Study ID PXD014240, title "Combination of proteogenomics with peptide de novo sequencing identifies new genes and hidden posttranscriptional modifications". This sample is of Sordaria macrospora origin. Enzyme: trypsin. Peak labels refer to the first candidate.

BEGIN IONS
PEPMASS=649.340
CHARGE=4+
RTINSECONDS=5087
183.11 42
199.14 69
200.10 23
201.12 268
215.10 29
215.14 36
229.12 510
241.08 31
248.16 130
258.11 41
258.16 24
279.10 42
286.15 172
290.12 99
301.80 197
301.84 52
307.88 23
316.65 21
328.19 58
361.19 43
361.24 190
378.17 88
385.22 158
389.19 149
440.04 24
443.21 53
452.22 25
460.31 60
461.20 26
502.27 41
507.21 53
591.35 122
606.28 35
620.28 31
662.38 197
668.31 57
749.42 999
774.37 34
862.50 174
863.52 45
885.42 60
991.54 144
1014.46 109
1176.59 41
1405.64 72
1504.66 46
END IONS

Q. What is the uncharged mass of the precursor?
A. A neutral mass of 2593.331 Da follows from (m/z − 1.00728) × 4.

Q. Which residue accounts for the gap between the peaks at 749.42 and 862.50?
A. Spacing 113.08 -> leucine or isoleucine (L/I), residue mass 113.08.

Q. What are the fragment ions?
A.
  248.16 y2
  361.24 y3
  460.31 y4
  591.35 y5
  662.38 y6
  749.42 y7
  862.50 y8
  991.54 y9
  229.12 b2
  328.19 b3
  443.21 b4
  606.28 b5
  201.12 a2
  200.10 internal AQ
  215.10 internal VD
  215.14 internal LT
  258.11 internal QE
  279.10 internal DY
  290.12 internal SAM
  378.17 internal VDY
  389.19 internal SAMV
  507.21 internal EVDY

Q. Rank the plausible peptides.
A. VEVDYLGGVHTFSAQEISAMVLTK
Conf.: 90%
Competing matches: nothing close

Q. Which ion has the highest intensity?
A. Peak at m/z 749.42, assigned y7: the last 7 residues (SAMVLTK), charge 1+.

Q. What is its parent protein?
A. non-chaperonin molecular chaperone ATPase (SMACR_04972, A0A8S8ZGD3), residues 174 to 197.

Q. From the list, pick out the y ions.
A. y2, y3, y4, y5, y6, y7, y8 and y9.